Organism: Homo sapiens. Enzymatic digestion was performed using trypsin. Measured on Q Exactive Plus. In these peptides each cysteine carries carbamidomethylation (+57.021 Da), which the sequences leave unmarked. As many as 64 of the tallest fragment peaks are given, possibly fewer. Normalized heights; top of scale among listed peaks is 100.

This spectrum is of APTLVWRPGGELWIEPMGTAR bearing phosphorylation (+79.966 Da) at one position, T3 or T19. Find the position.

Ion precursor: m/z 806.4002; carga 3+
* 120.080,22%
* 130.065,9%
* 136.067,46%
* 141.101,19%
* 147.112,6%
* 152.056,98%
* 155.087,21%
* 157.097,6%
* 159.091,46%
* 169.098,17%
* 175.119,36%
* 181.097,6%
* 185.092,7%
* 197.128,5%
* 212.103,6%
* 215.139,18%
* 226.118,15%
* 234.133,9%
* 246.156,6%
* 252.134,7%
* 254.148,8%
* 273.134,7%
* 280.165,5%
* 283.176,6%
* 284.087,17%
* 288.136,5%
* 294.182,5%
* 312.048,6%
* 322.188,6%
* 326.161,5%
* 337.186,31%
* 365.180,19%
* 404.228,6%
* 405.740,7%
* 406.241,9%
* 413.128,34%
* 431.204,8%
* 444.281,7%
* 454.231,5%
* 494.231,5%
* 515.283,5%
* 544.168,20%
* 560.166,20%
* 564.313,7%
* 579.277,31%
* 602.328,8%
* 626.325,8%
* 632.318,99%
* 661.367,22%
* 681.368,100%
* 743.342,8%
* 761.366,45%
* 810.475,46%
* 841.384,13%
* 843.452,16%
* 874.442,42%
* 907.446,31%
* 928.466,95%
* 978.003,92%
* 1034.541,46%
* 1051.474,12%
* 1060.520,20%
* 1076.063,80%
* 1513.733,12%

Localization to T3 is in line with y6 at 632.318, y16(2+) at 928.466 and y17(2+) at 978.003; localization to T19 is not. APT(ph)LVWRPGGELWIEPMGTAR, with T3 as the site.

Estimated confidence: secure, 99%
Fragment matches:
175.119 y1
246.156 y2
404.228 y4
632.318 y6
761.366 y7
874.442 y8
1060.520 y9
1513.733 y14
928.466 y16(2+)
978.003 y17(2+)
1034.541 y18(2+)
169.098 b2
743.342 y7-18
1076.063 y19-98(2+)
252.134 b3-98
141.101 a2
212.103 int PGG
454.231 int PGGEL
159.091 imm. W